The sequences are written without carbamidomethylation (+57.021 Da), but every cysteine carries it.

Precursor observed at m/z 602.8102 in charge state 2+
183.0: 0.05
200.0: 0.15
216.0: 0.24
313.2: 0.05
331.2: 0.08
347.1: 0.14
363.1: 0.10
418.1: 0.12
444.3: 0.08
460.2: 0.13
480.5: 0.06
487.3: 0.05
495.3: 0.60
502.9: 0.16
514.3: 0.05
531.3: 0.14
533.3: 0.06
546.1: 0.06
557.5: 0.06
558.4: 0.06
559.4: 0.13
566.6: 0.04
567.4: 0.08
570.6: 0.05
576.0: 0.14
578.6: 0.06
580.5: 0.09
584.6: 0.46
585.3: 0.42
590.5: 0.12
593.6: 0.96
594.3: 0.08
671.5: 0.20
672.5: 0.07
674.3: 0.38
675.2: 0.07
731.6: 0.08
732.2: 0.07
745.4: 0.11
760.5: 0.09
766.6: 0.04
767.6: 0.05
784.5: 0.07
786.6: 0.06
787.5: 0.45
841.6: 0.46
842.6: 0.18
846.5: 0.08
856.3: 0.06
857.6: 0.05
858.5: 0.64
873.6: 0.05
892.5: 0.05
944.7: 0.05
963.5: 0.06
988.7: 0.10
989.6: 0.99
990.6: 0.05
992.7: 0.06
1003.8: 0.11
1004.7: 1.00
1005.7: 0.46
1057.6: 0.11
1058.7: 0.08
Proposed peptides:
- SQMALDVFASK(+8.01) (0.99)
Modified residues: a heavy SILAC label on K11
Formula: C46[13C]6H85N11[15N]2O17S
Precursor mass error: +0.8 ppm
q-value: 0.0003
Protein match: Acetate kinase (ackA, A6QHP5)
Protein positions: 297-307
Species: Staphylococcus aureus
Order taken from the database: S1-Q2, D6-V7, S10-K11
Peaks accounted for: 313.2: y3, 460.2: y4, 674.3: y6, 787.5: y7, 858.5: y8, 989.6: y9, 495.3: y9^2, 216.0: b2, 347.1: b3, 418.1: b4, 531.3: b5, 745.4: b7, 892.5: b8, 963.5: b9, 514.3: b5-NH3, 559.4: y10^2 or y5, 593.6: prec-H2O^2, 675.2: y6 isotope, 990.6: y9 isotope

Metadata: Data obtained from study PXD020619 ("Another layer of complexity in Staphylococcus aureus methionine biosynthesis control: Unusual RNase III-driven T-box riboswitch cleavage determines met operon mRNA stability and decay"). Sampled organism(s): Staphylococcus aureus subsp. aureus str. Newman. Protein cleavage by trypsin. Dissociation method: CID. Fragments were measured at unit resolution, so match them within 0.5 m/z.